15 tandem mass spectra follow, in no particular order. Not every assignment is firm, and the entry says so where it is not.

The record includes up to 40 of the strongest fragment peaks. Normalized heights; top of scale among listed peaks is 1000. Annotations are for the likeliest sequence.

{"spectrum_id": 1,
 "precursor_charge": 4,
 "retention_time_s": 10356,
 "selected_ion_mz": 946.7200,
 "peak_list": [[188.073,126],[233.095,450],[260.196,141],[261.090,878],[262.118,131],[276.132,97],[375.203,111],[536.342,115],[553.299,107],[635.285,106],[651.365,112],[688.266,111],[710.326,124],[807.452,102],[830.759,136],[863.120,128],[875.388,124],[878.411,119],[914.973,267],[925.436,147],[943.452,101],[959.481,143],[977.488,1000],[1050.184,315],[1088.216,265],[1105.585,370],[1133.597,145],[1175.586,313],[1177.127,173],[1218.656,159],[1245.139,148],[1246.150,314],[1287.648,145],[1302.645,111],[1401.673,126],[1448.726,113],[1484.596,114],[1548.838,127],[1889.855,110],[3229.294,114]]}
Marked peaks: 260.196 y2 +LK, 536.342 y4 +YL, 651.365 y5 +D, 977.488 y8 +PND, 1105.585 y9 +K, 553.299 y9++, 1218.656 y10 +L, 1245.139 y21++, 1050.184 y27+++, 261.090 b2 +ME, 635.285 b5 +FNL, 959.481 y8-H2O, 233.095 a2, 262.118 internal FN, 276.132 internal FQ, 375.203 internal FNL
First choice: MEFNLSNSEEIHSDFQTLISEILKPNDDYLLK as its M+1 isotope, 85%; none of these, 15%
Chemical formula: C168H260N40O57S
From protein: Serpin B10 (SERPINB10, P48595)
Observed mass: 3782.851 Da (M+1 peak)
Order not shown by the fragments: M1-E2, F3-L5, S6-I11, H12-I22, P25-D27, Y29-L30, L31-K32

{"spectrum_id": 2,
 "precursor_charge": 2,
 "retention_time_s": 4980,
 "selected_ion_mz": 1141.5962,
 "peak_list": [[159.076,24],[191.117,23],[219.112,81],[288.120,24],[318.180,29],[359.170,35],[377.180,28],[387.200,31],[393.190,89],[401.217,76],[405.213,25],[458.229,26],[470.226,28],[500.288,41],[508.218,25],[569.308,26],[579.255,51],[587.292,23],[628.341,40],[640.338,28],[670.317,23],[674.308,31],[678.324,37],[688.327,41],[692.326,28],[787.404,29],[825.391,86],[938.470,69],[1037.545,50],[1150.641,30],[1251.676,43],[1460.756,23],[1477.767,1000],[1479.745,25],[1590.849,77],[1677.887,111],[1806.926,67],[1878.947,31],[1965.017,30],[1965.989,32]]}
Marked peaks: 393.190 y3 +MSR, 508.218 y4 +D, 579.255 y5 +A, 678.324 y6 +V, 825.391 y7 +F, 938.470 y8 +I, 1037.545 y9 +V, 1251.676 y11 +TL, 1477.767 y13 +PE, 1590.849 y14 +L, 1677.887 y15 +S, 1806.926 y16 +E, 1965.017 y18 +SA, 219.112 b2 +FA, 318.180 b3 +V, 405.213 b4 +S, 692.326 b7 +AES, 1460.756 y13-NH3, 387.200 b4-H2O, 674.308 b7-H2O, 787.404 b8-H2O, 191.117 a2, 159.076 internal SA, 288.120 internal SAE
First choice: FAVSAESLPETLVIFVADMSR, 99%
Chemical formula: C103H164N24O32S
From protein: Cytoplasmic dynein 1 light intermediate chain 2 (DYNC1LI2, O43237)
Observed mass: 2281.178 Da
Order not shown by the fragments: F1-A2, P9-E10, T11-L12, M19-R21

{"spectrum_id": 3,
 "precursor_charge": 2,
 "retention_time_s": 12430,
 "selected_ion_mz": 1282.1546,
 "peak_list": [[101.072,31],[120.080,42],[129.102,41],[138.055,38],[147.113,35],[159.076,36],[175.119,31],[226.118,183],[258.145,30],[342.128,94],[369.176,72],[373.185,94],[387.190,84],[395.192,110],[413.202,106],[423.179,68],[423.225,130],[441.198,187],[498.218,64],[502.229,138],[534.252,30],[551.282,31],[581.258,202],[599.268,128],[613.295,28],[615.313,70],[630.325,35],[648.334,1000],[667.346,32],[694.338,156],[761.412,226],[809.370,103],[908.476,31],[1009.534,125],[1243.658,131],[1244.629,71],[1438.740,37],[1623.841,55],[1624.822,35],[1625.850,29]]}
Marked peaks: 147.113 y1 +K, 423.225 y3 +FE, 551.282 y4 +Q, 648.334 y5 +P, 761.412 y6 +L, 908.476 y7 +F, 1009.534 y8 +T, 1438.740 y12, 1623.841 y15 +GGA, 342.128 b3 +[Gln->pyro-Glu]-QET, 441.198 b4 +V, 498.218 b5 +G, 599.268 b6 +T, 129.102 y1-H2O, 258.145 y2-H2O, 534.252 y4-NH3, 630.325 y5-H2O, 581.258 b6-H2O, 694.338 b7-H2O, 809.370 b8-H2O, 413.202 a4, 159.076 internal GT, 226.118 internal PQ, 373.185 internal PQF, 387.190 internal ETVG, 502.229 internal PQFE, 101.072 imm. Q, 120.080 imm. F
First choice: [Gln->pyro-Glu]-QETVGTLDLGGASTQITFLPQFEK, 99%
Chemical formula: C115H179N27O39
From protein: Nucleoside diphosphate phosphatase ENTPD5 (ENTPD5, O75356)
Observed mass: 2562.295 Da
Order not shown by the fragments: Q1-T3, L7-L9, G10-A12, S13-I16, F22-E23

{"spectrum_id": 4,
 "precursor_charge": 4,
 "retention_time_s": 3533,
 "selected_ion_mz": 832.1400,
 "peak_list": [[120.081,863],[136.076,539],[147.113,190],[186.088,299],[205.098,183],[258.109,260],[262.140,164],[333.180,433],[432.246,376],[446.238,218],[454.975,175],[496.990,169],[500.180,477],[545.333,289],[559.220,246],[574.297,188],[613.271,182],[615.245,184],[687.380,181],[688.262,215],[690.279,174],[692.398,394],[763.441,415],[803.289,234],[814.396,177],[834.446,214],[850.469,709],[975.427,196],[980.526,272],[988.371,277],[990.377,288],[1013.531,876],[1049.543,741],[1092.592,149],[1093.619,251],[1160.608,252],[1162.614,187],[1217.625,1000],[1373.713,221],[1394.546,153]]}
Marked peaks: 147.113 y1 +K, 262.140 y2 +D, 333.180 y3 +A, 432.246 y4 +V, 545.333 y5 +L, 692.398 y6 +F, 763.441 y7 +A, 850.469 y8 +S, 1013.531 y9 +Y, 1160.608 y10 +F, 1217.625 y11 +G, 1373.713 y13 +GV, 690.279 b6, 990.377 b9 +DGQ, 1394.546 b13, 205.098 a2, 186.088 internal GQ, 258.109 internal QE, 446.238 internal IGQF, 120.081 imm. F, 136.076 imm. Y
First choice: MTEAQEDGQSTSELIGQFGVGFYSAFLVADK, 90%
Chemical formula: C147H221N35O51S
From protein: Endoplasmin (HSP90B1, P14625)
Observed mass: 3324.531 Da
Order not shown by the fragments: M1-E6, D7-Q9, S10-E13, L14-F18, G19-V20

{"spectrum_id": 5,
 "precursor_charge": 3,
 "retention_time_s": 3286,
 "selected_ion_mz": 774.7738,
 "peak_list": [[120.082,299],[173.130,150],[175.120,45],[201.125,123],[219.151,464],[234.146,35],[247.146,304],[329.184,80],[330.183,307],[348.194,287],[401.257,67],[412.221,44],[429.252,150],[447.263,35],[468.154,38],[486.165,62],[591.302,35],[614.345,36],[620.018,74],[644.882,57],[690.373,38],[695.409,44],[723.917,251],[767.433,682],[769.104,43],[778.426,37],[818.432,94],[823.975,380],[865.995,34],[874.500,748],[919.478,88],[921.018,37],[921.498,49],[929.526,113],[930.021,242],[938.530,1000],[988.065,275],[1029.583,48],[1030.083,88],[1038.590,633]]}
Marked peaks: 175.120 y1 +R, 778.426 y7, 644.882 y12++, 695.409 y13++ +T, 723.917 y14++ +G, 767.433 y15++ +S, 823.975 y16++ +I, 874.500 y17++ +T, 938.530 y18++ +Q, 988.065 y19++ +V, 1038.590 y20++ +T, 247.146 b2 +FV, 348.194 b3 +T, 447.263 b4 +V, 929.526 y18-H2O++, 930.021 y18-NH3++, 1030.083 y20-NH3++, 330.183 b3-H2O, 429.252 b4-H2O, 219.151 a2, 769.104 precursor-NH3+++, 173.130 internal VT-CO, 201.125 internal VT, 329.184 internal TVQ, 120.082 imm. F
First choice: FVTVQTISGTGALRIGASFLQR, 99%
Chemical formula: C104H172N30O30
From protein: Aspartate aminotransferase, mitochondrial (GOT2, P00505)
Observed mass: 2321.300 Da
Order not shown by the fragments: F1-V2, G11-I15, G16-Q21

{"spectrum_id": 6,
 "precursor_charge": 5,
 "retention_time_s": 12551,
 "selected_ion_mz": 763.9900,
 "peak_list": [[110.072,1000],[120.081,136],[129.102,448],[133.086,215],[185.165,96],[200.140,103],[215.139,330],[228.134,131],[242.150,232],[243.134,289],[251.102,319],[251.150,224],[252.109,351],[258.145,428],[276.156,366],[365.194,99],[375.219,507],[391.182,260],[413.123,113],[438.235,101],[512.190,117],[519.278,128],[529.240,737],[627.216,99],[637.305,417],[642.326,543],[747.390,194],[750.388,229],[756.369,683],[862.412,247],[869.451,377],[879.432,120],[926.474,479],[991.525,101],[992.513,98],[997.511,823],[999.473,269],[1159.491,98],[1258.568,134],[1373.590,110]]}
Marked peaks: 276.156 y2 +EK, 391.182 y3 +D, 519.278 y4 +K, 747.390 y6 +VE, 862.412 y7 +D, 999.473 y8 +H, 1258.568 y10 +VC[Carbamidomethyl], 1373.590 y11 +D, 529.240 b4, 642.326 b5 +I, 756.369 b6 +N, 869.451 b7 +I, 926.474 b8 +G, 997.511 b9 +A, 129.102 y1-H2O, 258.145 y2-H2O, 365.194 y6-H2O++, 251.102 a2, 200.140 internal IN-CO, 215.139 internal LE-CO, 228.134 internal IN, 242.150 internal LQ, 243.134 internal LE, 251.150 internal IH, 252.109 internal NH, 413.123 internal C[Carbamidomethyl]HD, 512.190 internal DVC[Carbamidomethyl]H, 110.072 imm. H
First choice: DYIHINIGALELSANHNILQIVDVC[Carbamidomethyl]HDVEKDEK as its M+1 isotope, 85%; none of these, 15%
Chemical formula: C166H264N46O55S
From protein: Probable ATP-dependent RNA helicase DDX5 (DDX5, P17844)
Observed mass: 3814.914 Da (M+1 peak)
Order not shown by the fragments: D1-H4, L10-V22, V24-C25, V28-E29, E32-K33

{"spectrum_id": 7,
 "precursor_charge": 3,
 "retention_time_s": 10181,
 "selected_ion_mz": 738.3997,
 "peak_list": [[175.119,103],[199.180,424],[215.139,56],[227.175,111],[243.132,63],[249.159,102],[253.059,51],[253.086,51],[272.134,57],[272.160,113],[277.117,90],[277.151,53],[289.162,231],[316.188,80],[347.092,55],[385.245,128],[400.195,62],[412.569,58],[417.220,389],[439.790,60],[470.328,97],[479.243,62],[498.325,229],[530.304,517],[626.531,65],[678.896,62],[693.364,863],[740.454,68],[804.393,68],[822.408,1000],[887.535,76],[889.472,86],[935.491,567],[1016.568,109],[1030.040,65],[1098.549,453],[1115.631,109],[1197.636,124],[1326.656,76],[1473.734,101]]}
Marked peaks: 175.119 y1 +R, 289.162 y2 +N, 417.220 y3 +Q, 530.304 y4 +L, 693.364 y5 +Y, 822.408 y6 +E, 935.491 y7 +L, 1098.549 y8 +Y, 1197.636 y9 +V, 1326.656 y10 +E, 1473.734 y11 +F, 227.175 b2 +II, 385.245 b4 +TG, 498.325 b5 +L, 740.454 b7 +LE, 1016.568 b9 +FE, 1115.631 b10 +V, 272.134 y2-NH3, 400.195 y3-NH3, 804.393 y6-H2O, 199.180 a2, 215.139 internal IT, 243.132 internal LE, 272.160 internal ITG, 277.117 internal EF
First choice: IITGLLEFEVYLEYLQNR, 99%
Chemical formula: C104H161N23O30
From protein: Interleukin-6 (IL6, P05231)
Observed mass: 2212.177 Da
Order not shown by the fragments: T3-G4, L6-E7

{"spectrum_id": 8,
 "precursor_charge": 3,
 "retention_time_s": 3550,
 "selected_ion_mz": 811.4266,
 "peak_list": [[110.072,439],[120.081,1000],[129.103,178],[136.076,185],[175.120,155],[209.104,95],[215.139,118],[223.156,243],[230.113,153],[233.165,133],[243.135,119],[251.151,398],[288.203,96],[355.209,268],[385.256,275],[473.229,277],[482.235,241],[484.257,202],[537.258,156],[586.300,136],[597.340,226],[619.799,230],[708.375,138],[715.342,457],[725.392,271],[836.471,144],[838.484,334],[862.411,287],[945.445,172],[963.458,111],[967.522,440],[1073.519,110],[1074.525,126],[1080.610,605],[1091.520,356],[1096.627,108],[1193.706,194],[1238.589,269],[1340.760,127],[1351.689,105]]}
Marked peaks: 355.209 y3 +HAK, 484.257 y4 +E, 597.340 y5 +L, 725.392 y6 +Q, 838.484 y7 +I, 967.522 y8 +E, 1080.610 y9 +L, 1193.706 y10 +L, 1340.760 y11 +F, 251.151 b2 +HL, 586.300 b5 +TYA, 715.342 b6 +E, 862.411 b7 +F, 963.458 b8 +T, 482.235 b8++, 1091.520 b9 +Q, 1238.589 b10 +F, 619.799 b10++, 1351.689 b11 +L, 129.103 y1-H2O, 708.375 y6-NH3, 945.445 b8-H2O, 473.229 b8-H2O++, 1073.519 b9-H2O, 537.258 b9-H2O++, 223.156 a2, 209.104 internal HA, 215.139 internal LT, 230.113 internal TQ, 243.135 internal LE, 110.072 imm. H, 120.081 imm. F, 136.076 imm. Y, 1074.525 b9-H2O 13C
First choice: HLTYAEFTQFLLEIQLEHAK as its M+1 isotope, 90%
Chemical formula: C114H171N27O32
From protein: Electrogenic aspartate/glutamate antiporter SLC25A13, mitochondrial (SLC25A13, Q9UJS0)
Observed mass: 2431.258 Da (M+1 peak)
Order not shown by the fragments: H1-L2, T3-A5, H18-K20

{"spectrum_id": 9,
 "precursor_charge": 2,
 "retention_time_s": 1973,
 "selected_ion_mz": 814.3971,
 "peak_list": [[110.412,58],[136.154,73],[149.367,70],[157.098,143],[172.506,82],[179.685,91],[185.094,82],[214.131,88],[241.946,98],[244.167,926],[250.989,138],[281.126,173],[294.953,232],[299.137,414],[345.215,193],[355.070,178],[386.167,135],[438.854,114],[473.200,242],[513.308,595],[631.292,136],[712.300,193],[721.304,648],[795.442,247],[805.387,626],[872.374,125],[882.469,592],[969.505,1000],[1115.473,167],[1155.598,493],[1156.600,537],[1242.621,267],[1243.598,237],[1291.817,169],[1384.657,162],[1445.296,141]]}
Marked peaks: 244.167 y2 +PK, 345.215 y3 +T, 513.308 y5 +PA, 795.442 y8 +GPQ, 882.469 y9 +S, 969.505 y10 +S, 1155.598 y11 +W, 1242.621 y12 +S, 185.094 b2 +PS, 299.137 b3 +N, 386.167 b4 +S, 473.200 b5 +S, 1115.473 b11, 281.126 b3-H2O, 872.374 b9-H2O, 157.098 a2, 805.387 precursor-H2O++, 1156.600 y11 13C
First choice: PSNSSWSSGPQPATPK, 99%
Chemical formula: C70H106N20O25
From protein: Trinucleotide repeat-containing gene 6B protein (TNRC6B, Q9UPQ9)
Observed mass: 1626.780 Da
Order not shown by the fragments: P1-S2, G9-Q11, P12-A13, P15-K16

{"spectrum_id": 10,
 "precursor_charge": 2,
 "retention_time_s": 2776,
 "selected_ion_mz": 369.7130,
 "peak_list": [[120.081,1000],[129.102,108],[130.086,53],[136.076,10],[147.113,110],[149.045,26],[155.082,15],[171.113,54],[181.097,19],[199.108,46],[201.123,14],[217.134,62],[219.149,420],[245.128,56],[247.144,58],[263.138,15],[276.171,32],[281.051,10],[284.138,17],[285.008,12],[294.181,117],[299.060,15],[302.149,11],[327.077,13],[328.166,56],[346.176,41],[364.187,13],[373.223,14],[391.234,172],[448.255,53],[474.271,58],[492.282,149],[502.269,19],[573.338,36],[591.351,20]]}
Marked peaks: 147.113 y1 +K, 294.181 y2 +F, 391.234 y3 +P, 492.282 y4 +T, 591.351 y5 +V, 247.144 b2 +FV, 129.102 y1-H2O, 130.086 y1-NH3, 276.171 y2-H2O, 373.223 y3-H2O, 474.271 y4-H2O, 573.338 y5-H2O, 219.149 a2, 171.113 internal TP-CO, 181.097 internal TP-H2O, 199.108 internal TP, 201.123 internal VT, 217.134 internal PF-CO, 245.128 internal PF, 328.166 internal TPF-H2O, 346.176 internal TPF, 120.081 imm. F
First choice: FVTPFK, 99%
Chemical formula: C38H55N7O8
From protein: Amyloid beta precursor like protein 2 (APLP2, Q06481)
Observed mass: 737.411 Da
Order not shown by the fragments: none

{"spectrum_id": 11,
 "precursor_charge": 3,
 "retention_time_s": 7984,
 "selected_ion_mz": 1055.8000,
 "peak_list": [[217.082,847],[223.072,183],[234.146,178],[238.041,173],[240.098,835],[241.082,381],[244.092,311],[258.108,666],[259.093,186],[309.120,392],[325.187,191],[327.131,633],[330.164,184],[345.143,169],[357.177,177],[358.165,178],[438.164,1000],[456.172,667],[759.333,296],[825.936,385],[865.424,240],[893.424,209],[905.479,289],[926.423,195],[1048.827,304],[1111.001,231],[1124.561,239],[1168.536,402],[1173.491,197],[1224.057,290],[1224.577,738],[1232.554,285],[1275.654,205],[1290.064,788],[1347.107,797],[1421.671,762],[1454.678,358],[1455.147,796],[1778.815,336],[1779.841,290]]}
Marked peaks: 905.479 y8, 1421.671 y12, 1778.815 y15 +EEV, 1111.001 y19++, 1168.536 y20++ +D, 1232.554 y21++ +Q, 1290.064 y22++ +D, 1454.678 y25++ +SEL, 258.108 b2 +EQ, 345.143 b3 +S, 1173.491 b10, 1224.057 y21-NH3++, 240.098 b2-H2O, 241.082 b2-NH3, 327.131 b3-H2O, 456.172 b4-H2O, 217.082 internal SE, 244.092 internal DQ, 259.093 internal EE, 330.164 internal SEL, 357.177 internal LDQ
First choice: EQSELDQDLDDVEEVEEEETGEETKLK, 90%
Chemical formula: C129H205N31O61
From protein: Nucleosome assembly protein 1-like 1 (NAP1L1, P55209)
Observed mass: 3164.378 Da
Order not shown by the fragments: E1-Q2, E4-L5, L9-D10, D11-V12, E13-V15, T20-K27

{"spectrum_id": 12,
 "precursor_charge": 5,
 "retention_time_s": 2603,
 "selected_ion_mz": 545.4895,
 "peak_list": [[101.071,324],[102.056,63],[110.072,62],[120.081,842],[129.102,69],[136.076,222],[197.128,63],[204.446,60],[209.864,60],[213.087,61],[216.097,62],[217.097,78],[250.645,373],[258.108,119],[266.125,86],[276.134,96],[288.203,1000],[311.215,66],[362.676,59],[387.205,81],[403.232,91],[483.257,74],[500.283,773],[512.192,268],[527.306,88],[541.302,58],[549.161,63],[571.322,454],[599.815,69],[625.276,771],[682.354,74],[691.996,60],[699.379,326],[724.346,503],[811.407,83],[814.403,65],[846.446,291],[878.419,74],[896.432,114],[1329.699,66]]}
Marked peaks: 288.203 y2 +LR, 403.232 y3 +D, 500.283 y4 +P, 250.645 y4++, 571.322 y5 +A, 699.379 y6 +Q, 846.446 y7 +F, 266.125 b2 +HQ, 512.192 b4 +MD, 625.276 b5 +L, 724.346 b6 +V, 362.676 b6++, 896.432 b8 +AT, 483.257 y4-NH3, 682.354 y6-NH3, 599.815 y10-H2O++, 878.419 b8-H2O, 213.087 internal PD, 216.097 internal SQ, 258.108 internal QE, 276.134 internal FQ, 101.071 imm. Q, 102.056 imm. E, 110.072 imm. H, 120.081 imm. F
First choice: HQMDLVATLSQLGLQELFQAPDLR, 99%
Chemical formula: C120H195N33O37S
From protein: Alpha-2-antiplasmin (SERPINF2, P08697)
Observed mass: 2722.411 Da
Order not shown by the fragments: H1-Q2, M3-D4, A7-T8, L9-L17, L23-R24

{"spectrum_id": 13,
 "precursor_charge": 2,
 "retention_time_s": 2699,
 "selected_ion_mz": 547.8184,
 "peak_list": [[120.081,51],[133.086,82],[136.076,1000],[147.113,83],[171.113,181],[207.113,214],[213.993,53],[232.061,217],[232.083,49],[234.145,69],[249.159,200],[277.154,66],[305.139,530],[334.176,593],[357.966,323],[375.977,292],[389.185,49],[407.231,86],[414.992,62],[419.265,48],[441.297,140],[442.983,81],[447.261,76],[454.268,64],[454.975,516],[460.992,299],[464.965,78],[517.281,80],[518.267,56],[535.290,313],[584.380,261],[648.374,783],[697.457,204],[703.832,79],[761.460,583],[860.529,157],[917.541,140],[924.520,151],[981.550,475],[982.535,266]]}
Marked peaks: 147.113 y1 +K, 407.231 y3 +M[Oxidation]L, 535.290 y4 +Q, 648.374 y5 +I, 761.460 y6 +L, 924.520 y7 +Y, 981.550 y8 +G, 171.113 b2 +LG, 334.176 b3 +Y, 447.261 b4 +L, 517.281 y4-H2O, 518.267 y4-NH3, 584.380 y5-CH4SO, 697.457 y6-CH4SO, 860.529 y7-CH4SO, 917.541 y8-CH4SO, 419.265 a4, 249.159 internal YL-CO, 277.154 internal YL, 389.185 internal IQM[Oxidation], 136.076 imm. Y
First choice: LGYLIQM[Oxidation]LK, 99%
Chemical formula: C51H87N11O13S
From protein: Ectonucleotide pyrophosphatase/phosphodiesterase family member 5 (ENPP5, Q9UJA9)
Observed mass: 1093.622 Da
Order not shown by the fragments: M7-L8

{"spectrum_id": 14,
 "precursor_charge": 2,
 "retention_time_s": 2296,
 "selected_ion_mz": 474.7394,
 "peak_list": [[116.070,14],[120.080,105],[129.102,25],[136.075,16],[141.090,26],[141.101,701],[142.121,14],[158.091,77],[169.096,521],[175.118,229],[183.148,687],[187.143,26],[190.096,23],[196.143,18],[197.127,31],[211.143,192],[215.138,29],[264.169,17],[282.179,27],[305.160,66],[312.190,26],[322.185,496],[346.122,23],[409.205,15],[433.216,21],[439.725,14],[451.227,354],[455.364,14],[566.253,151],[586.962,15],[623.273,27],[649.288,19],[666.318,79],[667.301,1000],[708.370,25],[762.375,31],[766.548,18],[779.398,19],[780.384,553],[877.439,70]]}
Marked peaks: 175.118 y1 +R, 322.185 y2 +F, 451.227 y3 +E, 566.253 y4 +N[Deamidated], 667.301 y5 +T, 780.384 y6 +I, 877.439 y7 +P, 169.096 b2 +AP, 282.179 b3 +I, 158.091 y1-NH3, 305.160 y2-NH3, 433.216 y3-H2O, 649.288 y5-H2O, 762.375 y6-H2O, 264.169 b3-H2O, 141.101 a2, 183.148 internal PI-CO, 187.143 internal IT-CO, 197.127 internal IT-H2O, 211.143 internal PI, 215.138 internal IT, 312.190 internal PIT, 346.122 internal TN[Deamidated]E, 120.080 imm. F
First choice: APITN[Deamidated]EFR, 99%
Chemical formula: C42H65N11O14
From protein: Nuclear protein AMMECR1 (AMMECR1, Q9Y4X0)
Observed mass: 947.464 Da
Order not shown by the fragments: none

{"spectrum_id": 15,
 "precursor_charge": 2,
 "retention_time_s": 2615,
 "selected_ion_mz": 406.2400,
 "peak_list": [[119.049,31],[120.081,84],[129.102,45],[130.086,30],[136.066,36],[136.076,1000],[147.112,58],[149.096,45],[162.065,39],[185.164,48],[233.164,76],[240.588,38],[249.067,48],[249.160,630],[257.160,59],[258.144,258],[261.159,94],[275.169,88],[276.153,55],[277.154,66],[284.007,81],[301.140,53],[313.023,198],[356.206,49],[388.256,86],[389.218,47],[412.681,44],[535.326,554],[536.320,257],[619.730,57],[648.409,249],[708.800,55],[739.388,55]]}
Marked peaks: 147.112 y1 +K, 275.169 y2 +Q, 388.256 y3 +L, 535.326 y4 +F, 648.409 y5 +L, 277.154 b2 +YL, 129.102 y1-H2O, 130.086 y1-NH3, 257.160 y2-H2O, 258.144 y2-NH3, 249.160 a2, 233.164 internal LF-CO, 261.159 internal LF, 389.218 internal FLQ, 120.081 imm. F, 136.076 imm. Y
First choice: YLFLQK, 70%; YLFIQK, 25%
Leucine and isoleucine cannot be told apart here.
Observed mass: 810.465 Da

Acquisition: The origin of the sample is Homo sapiens. Proteins were subjected to digestion with trypsin. Precursors were fragmented using HCD.